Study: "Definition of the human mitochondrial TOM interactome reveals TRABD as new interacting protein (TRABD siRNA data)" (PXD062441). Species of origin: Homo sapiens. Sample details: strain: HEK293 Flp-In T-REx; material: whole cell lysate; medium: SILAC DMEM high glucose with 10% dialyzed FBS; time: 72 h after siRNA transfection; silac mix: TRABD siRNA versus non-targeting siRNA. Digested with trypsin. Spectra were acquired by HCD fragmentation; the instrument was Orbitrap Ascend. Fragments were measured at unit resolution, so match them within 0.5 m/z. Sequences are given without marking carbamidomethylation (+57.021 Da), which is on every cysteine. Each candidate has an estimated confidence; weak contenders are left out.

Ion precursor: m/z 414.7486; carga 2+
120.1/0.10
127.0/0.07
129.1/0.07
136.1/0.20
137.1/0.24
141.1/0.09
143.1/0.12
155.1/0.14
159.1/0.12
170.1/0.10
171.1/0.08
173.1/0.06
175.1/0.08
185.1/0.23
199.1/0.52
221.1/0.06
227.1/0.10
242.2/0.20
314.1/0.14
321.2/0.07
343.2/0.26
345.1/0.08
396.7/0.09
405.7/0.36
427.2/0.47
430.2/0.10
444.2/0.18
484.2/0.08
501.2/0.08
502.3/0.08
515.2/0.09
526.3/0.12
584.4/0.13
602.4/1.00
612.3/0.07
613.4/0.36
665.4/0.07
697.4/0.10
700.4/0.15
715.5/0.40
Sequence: ILSATTSK[+8.0142], near certain
PTMs: a heavy SILAC label on K8 | Formula: C29[13C]6H65N7[15N]2O13 | Calculated monoisotopic mass: 827.4844 Da | Error: -2.1 ppm | Share of listed intensity explained: 55% | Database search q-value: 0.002 | Protein: Alpha-internexin (INA, Q16352) | Location: 431-438
Peak identities:
y_1-H2O	137.1
y_1	155.1
a_2	199.1
b_2	227.1
y_2	242.2
b_3	314.1
y_3	343.2
precursor-H2O++	405.7
y_4	444.2
y_5	515.2
y_6-H2O	584.4
y_6	602.4
y_7-H2O	697.4
y_7	715.5